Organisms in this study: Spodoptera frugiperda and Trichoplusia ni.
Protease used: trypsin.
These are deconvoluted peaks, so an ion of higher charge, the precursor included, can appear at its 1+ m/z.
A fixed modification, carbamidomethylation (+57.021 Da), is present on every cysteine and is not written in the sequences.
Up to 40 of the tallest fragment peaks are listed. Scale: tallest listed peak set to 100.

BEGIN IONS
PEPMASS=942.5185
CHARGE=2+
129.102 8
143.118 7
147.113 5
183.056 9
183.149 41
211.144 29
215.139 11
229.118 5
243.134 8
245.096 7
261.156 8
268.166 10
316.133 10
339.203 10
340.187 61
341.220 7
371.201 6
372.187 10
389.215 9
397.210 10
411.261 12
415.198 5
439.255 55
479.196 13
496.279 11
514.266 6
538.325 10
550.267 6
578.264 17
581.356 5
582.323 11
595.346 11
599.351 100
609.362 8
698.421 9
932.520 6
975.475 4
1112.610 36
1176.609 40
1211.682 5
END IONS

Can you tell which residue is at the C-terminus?
Lysine, i.e. K.

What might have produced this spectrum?
GIPIEVVPM[Oxidation]AYVPIQNK (0.99)

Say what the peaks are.
ion	m/z
y1-H2O	129.102
a2	143.118
y1	147.113
y2	261.156
b3	268.166
PM[Oxidation]A internal	316.133
PIQ internal	339.203
PIE internal	340.187
y3-H2O	371.201
y3-NH3	372.187
y3	389.215
VPM[Oxidation]A internal	415.198
PIEV internal	439.255
PM[Oxidation]AY internal	479.196
PIEVV internal	538.325
PM[Oxidation]AYV internal	578.264
y5-NH3	582.323
y5	599.351
b6	609.362
y6	698.421
y8	932.520
y10-CH4SO	1112.610
y10	1176.609
y11-CH4SO	1211.682

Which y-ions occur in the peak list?
y1, y2, y3, y5, y6, y8 and y10.

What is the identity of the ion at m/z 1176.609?
m/z: 1176.609 | Ion: y10 | Description: the last 10 residues (PMAYVPIQNK), charge 1+

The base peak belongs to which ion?
At m/z 599.351 the ion is y5, which denotes the last 5 residues (PIQNK), charge 1+.

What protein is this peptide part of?
ribose-5-phosphate isomerase (LOC118263912, A0A9R0EGK0, Spodoptera frugiperda), residues 165 to 181; it is shared, with other genes numbering 1.